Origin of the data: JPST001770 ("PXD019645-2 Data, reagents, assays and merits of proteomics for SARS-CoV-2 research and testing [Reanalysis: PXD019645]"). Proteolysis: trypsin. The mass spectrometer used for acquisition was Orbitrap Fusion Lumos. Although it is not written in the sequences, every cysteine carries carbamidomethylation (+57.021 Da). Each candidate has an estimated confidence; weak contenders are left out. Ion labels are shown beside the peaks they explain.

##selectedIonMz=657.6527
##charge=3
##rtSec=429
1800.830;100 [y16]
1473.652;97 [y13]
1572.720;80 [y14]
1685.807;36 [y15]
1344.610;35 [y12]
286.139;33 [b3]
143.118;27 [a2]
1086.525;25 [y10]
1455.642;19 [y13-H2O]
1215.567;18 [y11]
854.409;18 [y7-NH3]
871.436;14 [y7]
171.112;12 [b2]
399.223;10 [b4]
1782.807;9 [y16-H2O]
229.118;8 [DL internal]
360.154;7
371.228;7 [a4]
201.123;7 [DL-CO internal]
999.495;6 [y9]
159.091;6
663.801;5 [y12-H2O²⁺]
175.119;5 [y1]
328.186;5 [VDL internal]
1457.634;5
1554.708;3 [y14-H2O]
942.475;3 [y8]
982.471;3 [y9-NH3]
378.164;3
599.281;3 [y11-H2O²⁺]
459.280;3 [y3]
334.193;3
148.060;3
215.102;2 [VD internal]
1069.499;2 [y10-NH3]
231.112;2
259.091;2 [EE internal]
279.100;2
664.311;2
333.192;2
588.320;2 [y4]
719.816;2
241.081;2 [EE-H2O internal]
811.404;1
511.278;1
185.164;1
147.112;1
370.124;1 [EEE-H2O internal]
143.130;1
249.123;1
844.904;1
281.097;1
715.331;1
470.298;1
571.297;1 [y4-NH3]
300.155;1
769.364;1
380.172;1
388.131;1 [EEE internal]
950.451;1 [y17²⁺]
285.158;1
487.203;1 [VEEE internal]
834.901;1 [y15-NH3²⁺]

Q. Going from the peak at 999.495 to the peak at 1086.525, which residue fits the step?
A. Gap 87.030: serine (S), residue mass 87.032.

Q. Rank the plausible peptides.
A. AVDLVEEESGAPGEEQRR
Est. probability: 0.99
Other contenders: none close

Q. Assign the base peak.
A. m/z: 1800.830 | Ion: y16 | Description: the last 16 residues (DLVEEESGAPGEEQRR), charge 1+

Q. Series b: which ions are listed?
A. b2, b3 and b4.

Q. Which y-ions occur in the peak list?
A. y1, y3, y4, y7, y8, y9, y10, y11, y12, y13, y14, y15, y16 and y17.

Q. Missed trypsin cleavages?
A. Yes: after R17 (1 in all).